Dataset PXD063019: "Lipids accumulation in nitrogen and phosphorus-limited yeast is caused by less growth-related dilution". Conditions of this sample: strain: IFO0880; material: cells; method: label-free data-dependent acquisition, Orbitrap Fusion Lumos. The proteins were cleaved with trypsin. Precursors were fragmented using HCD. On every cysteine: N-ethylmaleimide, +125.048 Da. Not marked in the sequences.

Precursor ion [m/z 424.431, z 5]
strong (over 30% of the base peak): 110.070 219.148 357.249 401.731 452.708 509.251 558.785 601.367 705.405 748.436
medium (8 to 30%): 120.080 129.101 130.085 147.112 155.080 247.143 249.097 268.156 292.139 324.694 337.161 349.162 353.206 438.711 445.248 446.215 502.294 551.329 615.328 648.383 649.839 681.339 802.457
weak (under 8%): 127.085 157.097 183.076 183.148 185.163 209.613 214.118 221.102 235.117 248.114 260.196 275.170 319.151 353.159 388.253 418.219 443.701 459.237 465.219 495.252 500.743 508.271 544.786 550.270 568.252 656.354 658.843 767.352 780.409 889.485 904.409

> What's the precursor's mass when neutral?
Take the m/z, subtract 1.00728, multiply what remains by 5, and you get 2117.119 Da.

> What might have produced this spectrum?
AQHPTMTHLVISPGPGHPLK
How sure: 99%
Other contenders: none found

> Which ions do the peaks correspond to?
| m/z | ion |
|---|---|
| 110.070 | H immonium |
| 127.085 | PG-CO internal |
| 129.101 | y1-H2O+ |
| 130.085 | y1-NH3+ |
| 147.112 | y1+ |
| 155.080 | PG internal |
| 183.076 | b2-NH3+ |
| 235.117 | HP internal |
| 260.196 | y2+ |
| 268.156 | y8+++ |
| 292.139 | PGH internal |
| 319.151 | b3-H2O+ |
| 324.694 | y6++ |
| 337.161 | b3+ |
| 349.162 | GPGH internal |
| 353.206 | y7++ |
| 357.249 | y3+ |
| 401.731 | y8++ |
| 443.701 | b8-H2O++ |
| 445.248 | y9++ |
| 446.215 | PGPGH internal |
| 452.708 | b8++ |
| 509.251 | b9++ |
| 550.270 | b10-NH3++ |
| 551.329 | y5+ |
| 558.785 | b10++ |
| 568.252 | PTMTH internal |
| 615.328 | b11++ |
| 648.383 | y6+ |
| 649.839 | b12-H2O++ |
| 658.843 | b12++ |
| 681.339 | PTMTHL internal |
| 705.405 | y7+ |
| 767.352 | b7+ |
| 802.457 | y8+ |
| 889.485 | y9+ |
| 904.409 | b8+ |

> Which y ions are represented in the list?
y1, y2, y3, y5, y6, y7, y8 and y9.

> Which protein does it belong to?
Multifunctional tryptophan biosynthesis protein (RHTO0S_04e02388g, A0A061ANN7, Rhodotorula toruloides), residues 78 to 97; it is shared, with other genes numbering 3.

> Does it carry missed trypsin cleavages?
No site was missed.